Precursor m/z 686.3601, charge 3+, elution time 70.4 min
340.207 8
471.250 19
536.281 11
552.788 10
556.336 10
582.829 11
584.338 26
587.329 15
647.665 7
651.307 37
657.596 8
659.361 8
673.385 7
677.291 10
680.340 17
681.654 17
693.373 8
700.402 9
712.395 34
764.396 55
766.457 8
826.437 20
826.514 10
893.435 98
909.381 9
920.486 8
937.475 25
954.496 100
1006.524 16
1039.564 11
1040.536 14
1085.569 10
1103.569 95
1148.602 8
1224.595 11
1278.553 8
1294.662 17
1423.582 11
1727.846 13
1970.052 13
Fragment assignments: b(4) (471.250) | y(4) (536.281) | b(10)^2+ (582.829) | b(5) (584.338) | y(5) (651.307) | b(6) (712.395) | y(6) (764.396) | b(7) (826.437) | y(7) (893.435) | b(8)-NH3 (937.475) | b(8) (954.496) | y(8) (1006.524) | y(9)-H2O (1085.569) | y(9) (1103.569)
Candidates, best first:
  KVNELQNQPLELDTM(ox)LR (almost certain, 99%)
Formula: C87H149N25O30S | Mass error: -1.9 ppm | Share of listed intensity explained: 67% | Bonds covered: 10 of 16 | Source protein: Nesprin-2 (SYNE2, Q8WXH0) | Stretches of unproven order: K1-E4, T14-R17

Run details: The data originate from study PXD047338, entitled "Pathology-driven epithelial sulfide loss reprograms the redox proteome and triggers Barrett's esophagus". The sample was prepared from Homo sapiens. Sample conditions: material: esophageal biopsy. Proteins were cut into peptides with trypsin. Instrument for these spectra: timsTOF Pro 2.